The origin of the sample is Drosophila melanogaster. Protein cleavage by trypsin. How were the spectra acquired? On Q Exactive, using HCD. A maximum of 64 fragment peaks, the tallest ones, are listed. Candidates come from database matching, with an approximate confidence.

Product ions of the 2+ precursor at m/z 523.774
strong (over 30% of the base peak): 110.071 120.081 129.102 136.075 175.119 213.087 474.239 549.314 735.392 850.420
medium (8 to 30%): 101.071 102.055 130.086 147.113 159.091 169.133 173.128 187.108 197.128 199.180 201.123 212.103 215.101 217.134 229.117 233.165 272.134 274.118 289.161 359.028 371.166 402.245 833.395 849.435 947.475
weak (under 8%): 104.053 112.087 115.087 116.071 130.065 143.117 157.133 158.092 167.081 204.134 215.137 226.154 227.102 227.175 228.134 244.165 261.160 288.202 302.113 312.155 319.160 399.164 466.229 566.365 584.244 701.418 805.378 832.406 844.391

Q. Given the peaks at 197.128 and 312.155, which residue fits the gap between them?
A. A residue mass of 115.027, that of asparagine (N) with deamidation, matches the observed gap of 115.027.

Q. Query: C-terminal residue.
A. R, that is, arginine.

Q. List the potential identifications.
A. VPN(deam)WFLNR (0.99)

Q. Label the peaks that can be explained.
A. 175.119 [y1], 289.161 [y2], 402.245 [y3], 549.314 [y4], 735.392 [y5], 850.420 [y6], 947.475 [y7], 474.239 [y7^2], 197.128 [b2], 312.155 [b3], 158.092 [y1-NH3], 272.134 [y2-NH3], 833.395 [y6-NH3], 169.133 [a2], 213.087 [internal PN(deam)], 228.134 [internal LN], 233.165 [internal FL-CO], 261.160 [internal FL], 274.118 [internal N(deam)W-CO], 302.113 [internal N(deam)W], 399.164 [internal PN(deam)W], 112.087 [imm R-NH3], 120.081 [imm F], 159.091 [imm W]

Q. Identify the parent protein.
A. Small ribosomal subunit protein uS13 (RpS18, P41094), residues 79 to 86; the same sequence is also encoded elsewhere (other genes: 1).

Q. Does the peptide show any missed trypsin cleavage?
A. There are none.

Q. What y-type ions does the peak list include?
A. y1, y2, y3, y4, y5, y6 and y7.

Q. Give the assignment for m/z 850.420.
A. The signal at m/z 850.420 corresponds to y6, namely the last 6 residues (NWFLNR), charge 1+.